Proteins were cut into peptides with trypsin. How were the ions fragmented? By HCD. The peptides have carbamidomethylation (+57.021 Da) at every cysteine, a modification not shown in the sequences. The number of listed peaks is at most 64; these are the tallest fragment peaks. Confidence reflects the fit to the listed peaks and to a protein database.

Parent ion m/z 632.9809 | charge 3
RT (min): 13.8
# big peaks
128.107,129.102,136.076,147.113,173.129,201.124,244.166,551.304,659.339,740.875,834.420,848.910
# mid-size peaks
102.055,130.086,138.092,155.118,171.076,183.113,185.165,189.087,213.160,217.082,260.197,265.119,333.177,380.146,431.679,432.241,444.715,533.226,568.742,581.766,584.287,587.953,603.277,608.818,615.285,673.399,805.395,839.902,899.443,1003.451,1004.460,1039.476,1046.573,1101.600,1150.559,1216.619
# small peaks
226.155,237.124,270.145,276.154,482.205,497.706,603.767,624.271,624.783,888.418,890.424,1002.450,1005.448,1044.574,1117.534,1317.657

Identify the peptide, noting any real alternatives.
VTSEYTDGSQQRLVGEK (high)

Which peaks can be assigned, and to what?
| m/z | ion |
|---|---|
| 129.102 | y1-18 |
| 848.910 | y15^2 |
| 173.129 | a2 |
| 147.113 | y1 |
| 659.339 | y12^2 |
| 740.875 | y13^2 |
| 551.304 | y10^2 |
| 136.076 | imm(Y) |
| 201.124 | b2 |
| 185.165 | LV-28 internal |
| 333.177 | y3 |
| 899.443 | y16^2 |
| 217.082 | SE internal |
| 1101.600 | y10 |
| 130.086 | y1-17 |
| 189.087 | TS internal |
| 805.395 | y14^2 |
| 608.818 | y11^2 |
| 183.113 | b2-18 |
| 213.160 | LV internal |
| 1216.619 | y11 |
| 839.902 | y15-18^2 |
| 265.119 | YT internal |
| 171.076 | TS-18 internal |
| 380.146 | SEY internal |
| 102.055 | imm(E) |
| 432.241 | y4 |
| 1317.657 | y12 |
| 890.424 | y16-18^2 |
| 270.145 | b3-18 |
| 276.154 | y2 |
| 1044.574 | y9 |
| 237.124 | YT-28 internal |

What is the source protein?
Microtubule-associated tumor suppressor 1 (MTUS1, Q9ULD2), residues 271 to 287.

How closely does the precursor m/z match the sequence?
Calculation gives m/z 632.9814, hence an error of -0.8 ppm.

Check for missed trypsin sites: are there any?
It contains 1, located after R12.